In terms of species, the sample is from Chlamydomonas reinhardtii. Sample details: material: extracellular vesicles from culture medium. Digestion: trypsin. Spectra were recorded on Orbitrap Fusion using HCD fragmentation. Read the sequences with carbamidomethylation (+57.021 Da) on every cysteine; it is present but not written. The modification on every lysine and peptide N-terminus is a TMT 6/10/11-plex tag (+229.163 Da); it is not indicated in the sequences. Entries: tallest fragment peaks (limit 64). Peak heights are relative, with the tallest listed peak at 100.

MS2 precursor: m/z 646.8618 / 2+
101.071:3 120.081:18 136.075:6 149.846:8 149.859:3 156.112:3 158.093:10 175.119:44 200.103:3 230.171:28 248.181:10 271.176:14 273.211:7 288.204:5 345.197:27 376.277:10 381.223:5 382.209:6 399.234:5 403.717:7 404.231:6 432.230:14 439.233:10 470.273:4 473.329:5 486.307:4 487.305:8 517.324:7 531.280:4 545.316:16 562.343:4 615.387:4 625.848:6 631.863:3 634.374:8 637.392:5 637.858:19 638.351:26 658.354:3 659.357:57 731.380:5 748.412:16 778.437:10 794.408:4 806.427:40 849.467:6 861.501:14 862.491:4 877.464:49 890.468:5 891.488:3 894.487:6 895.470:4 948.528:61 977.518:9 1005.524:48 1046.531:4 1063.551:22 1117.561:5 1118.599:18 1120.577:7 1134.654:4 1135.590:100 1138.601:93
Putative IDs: {"DSINFAQLR": "secure"}
Formula: C54[13C]4H94N15[15N]O17
Calculated mass: 1291.7087 Da
Bonds covered: 8 of 8
Taxon: Chlamydomonas reinhardtii
Neutral mass: 1291.709 Da
Residues whose order the peaks leave open: none
Marked peaks:
m/z 175.119: y(1)
m/z 288.204: y(2)
m/z 487.305: y(4)
m/z 634.374: y(5)
m/z 748.412: y(6)
m/z 861.501: y(7)
m/z 948.528: y(8)
m/z 345.197: b(1)
m/z 432.230: b(2)
m/z 545.316: b(3)
m/z 659.357: b(4)
m/z 806.427: b(5)
m/z 877.464: b(6)
m/z 1005.524: b(7)
m/z 1118.599: b(8)
m/z 158.093: y(1)-NH3
m/z 271.176: y(2)-NH3
m/z 399.234: y(3)-NH3
m/z 470.273: y(4)-NH3
m/z 731.380: y(6)-NH3
m/z 404.231: a(2)
m/z 517.324: a(3)
m/z 778.437: a(5)
m/z 849.467: a(6)
m/z 637.858: prec-H2O 2+
m/z 638.351: prec-NH3 2+
m/z 200.103: internal AQ
m/z 101.071: imm Q
m/z 120.081: imm F
m/z 230.171: tag ion